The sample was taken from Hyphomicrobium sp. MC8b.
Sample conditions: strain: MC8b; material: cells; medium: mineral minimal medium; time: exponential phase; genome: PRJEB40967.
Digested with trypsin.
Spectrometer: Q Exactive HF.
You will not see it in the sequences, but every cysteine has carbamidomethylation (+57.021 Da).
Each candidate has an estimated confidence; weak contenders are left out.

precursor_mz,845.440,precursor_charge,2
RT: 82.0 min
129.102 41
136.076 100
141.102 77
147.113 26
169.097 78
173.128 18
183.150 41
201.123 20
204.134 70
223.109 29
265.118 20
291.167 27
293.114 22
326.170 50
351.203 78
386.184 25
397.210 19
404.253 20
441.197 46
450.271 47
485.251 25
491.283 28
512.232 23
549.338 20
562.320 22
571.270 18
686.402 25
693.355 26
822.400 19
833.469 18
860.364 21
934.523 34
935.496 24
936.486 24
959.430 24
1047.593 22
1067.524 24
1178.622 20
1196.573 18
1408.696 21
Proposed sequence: APLDDMLTFHVVFGK (99%)
Modified residues: none
Formula: C79H120N18O21S
Monoisotopic mass: 1688.8596 Da
Explained intensity: 60%
Backbone bonds with an ion: 13 of 14
Protein match: L-erythro-3-methylmalyl-CoA dehydratase (SAMN04488557_3282, A0A1I7NSM9)
Observed mass: 1688.865 Da
Fragment matches: 129.102 [y1-18] | 141.102 [a2] | 147.113 [y1] | 169.097 [b2] | 204.134 [y2] | 326.170 [int. PLD] | 351.203 [y3] | 386.184 [int. TFH] | 397.210 [b4] | 441.197 [int. PLDD] | 450.271 [y4] | 485.251 [int. TFHV] | 512.232 [b5] | 549.338 [y5] | 571.270 [b10(2+)] | 686.402 [y6] | 833.469 [y7] | 934.523 [y8] | 1047.593 [y9] | 1178.622 [y10] | 1408.696 [y12]
Further peaks fit a co-eluting peptide: ISYEEMLEMASLGSK [z=2] - 201.123 [b2] | 291.167 [y3] | 404.253 [y4] | 491.283 [y5] | 562.320 [y6] | 822.400 [y8]